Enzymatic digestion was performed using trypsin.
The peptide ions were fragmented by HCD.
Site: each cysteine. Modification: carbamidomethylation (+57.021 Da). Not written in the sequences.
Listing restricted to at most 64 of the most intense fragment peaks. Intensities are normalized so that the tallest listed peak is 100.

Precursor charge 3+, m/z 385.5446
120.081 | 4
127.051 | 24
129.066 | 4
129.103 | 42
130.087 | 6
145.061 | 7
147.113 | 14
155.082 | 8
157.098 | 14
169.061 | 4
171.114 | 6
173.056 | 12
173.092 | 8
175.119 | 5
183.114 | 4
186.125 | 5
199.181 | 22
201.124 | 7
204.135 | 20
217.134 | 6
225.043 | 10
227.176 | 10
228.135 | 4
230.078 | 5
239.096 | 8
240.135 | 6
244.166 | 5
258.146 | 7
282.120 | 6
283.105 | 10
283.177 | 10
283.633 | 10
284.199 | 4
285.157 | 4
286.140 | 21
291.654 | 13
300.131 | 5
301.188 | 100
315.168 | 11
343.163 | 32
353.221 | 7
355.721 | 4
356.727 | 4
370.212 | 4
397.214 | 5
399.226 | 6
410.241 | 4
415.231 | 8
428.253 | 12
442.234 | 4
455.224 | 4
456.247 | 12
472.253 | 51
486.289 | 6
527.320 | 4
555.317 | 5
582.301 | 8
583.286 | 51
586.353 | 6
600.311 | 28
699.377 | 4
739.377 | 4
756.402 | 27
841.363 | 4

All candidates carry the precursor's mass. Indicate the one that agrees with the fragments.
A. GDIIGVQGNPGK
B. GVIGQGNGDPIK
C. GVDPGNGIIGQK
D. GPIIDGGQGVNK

GDIIGVQGNPGK, candidate A. Matched b and y ions by option: 13 for A, 2 for B, 2 for C and 2 for D.

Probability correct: 99%
Marked peaks: 301.188: y(3)+; 583.286: y(6)-NH3+; 472.253: y(5)+; 129.103: y(1)-H2O+; 600.311: y(6)+; 756.402: y(8)+; 199.181: int. II-CO; 286.140: b(3)+; 204.135: y(2)+; 157.098: int. GV; 147.113: y(1)+; 456.247: b(5)+; 428.253: a(5)+; 173.056: b(2)+; 283.177: y(3)-H2O+; 227.176: int. II; 155.082: int. PG; 415.231: y(4)+; 145.061: a(2)+; 258.146: a(3)+; 130.087: y(1)-NH3+; 171.114: int. IG; 399.226: b(4)+; 186.125: y(2)-H2O+; 300.131: int. QGN; 555.317: b(6)+; 285.157: int. GVQ; 455.224: y(5)-NH3+; 739.377: y(8)-NH3+; 284.199: int. IIG; 527.320: a(6)+; 228.135: int. VQ; 699.377: y(7)+